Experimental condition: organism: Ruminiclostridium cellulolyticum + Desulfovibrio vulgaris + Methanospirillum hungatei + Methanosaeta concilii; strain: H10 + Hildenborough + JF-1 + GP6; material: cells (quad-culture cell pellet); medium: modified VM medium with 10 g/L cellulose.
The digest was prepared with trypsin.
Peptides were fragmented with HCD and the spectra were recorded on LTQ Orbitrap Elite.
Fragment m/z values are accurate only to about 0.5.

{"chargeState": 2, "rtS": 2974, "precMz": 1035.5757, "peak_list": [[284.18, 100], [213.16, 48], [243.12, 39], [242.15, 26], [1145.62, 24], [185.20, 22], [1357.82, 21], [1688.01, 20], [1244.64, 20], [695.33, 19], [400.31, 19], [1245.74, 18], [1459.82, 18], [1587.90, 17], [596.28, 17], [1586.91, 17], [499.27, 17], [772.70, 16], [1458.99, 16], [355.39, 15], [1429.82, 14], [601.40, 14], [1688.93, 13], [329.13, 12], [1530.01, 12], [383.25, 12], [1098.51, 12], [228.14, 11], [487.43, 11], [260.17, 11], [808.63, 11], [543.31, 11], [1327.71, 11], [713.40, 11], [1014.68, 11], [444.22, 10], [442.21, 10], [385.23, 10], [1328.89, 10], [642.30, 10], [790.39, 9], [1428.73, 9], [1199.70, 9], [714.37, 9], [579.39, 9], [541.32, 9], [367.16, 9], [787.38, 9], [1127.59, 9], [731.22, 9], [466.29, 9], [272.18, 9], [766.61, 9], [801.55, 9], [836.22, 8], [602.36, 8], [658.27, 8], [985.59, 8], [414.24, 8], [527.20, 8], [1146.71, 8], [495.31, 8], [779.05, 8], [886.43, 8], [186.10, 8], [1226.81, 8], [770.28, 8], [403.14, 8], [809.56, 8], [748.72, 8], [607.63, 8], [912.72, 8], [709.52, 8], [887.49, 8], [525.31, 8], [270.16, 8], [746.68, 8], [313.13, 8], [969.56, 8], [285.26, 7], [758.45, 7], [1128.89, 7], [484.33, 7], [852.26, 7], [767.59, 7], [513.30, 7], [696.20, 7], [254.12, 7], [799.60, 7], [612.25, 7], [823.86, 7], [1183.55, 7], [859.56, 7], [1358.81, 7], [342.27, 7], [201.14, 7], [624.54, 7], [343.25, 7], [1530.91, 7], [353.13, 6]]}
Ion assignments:
  185.20 a2
  213.16 b2
  242.15 y2-H2O
  243.12 y2-NH3
  260.17 y2
  284.18 b3
  342.27 y3-NH3
  355.39 a4
  383.25 b4
  466.29 b5-H2O
  484.33 b5
  487.43 y4
  513.30 a6
  541.32 b6
  601.40 y5
  612.25 b7
  695.33 b8-H2O
  696.20 b8-H2O isotope
  713.40 b8
  801.55 y7
  808.63 b9-H2O
  1127.59 y10-H2O
  1145.62 y10
  1146.71 y10 isotope
  1226.81 y11-H2O
  1244.64 y11
  1245.74 y11 isotope
  1357.82 y12
  1358.81 y12 isotope
  1458.99 y13
  1459.82 y13 isotope
  1530.01 y14
  1530.91 y14 isotope
  1586.91 y15
  1587.90 y15 isotope
  1688.01 y16
  1688.93 y16 isotope
Putative peptide: VIAVTGATLVNDDSLNKVQL
Estimated confidence: very high
Close rivals: n/a
Modifications: none; Elemental formula: C90H156N24O31; Matched intensity: 53%; Protein match: SLH domain-containing protein (Ccel_3398, B8I1Q1); Residues: 587-606; Organism: Ruminiclostridium cellulolyticum; Precursor neutral mass: 2069.137 Da; Cleavage: one end was not made by the enzyme; Stretches of unproven order: V1-I2, N11-D13, S14-L15, K17-V18, Q19-L20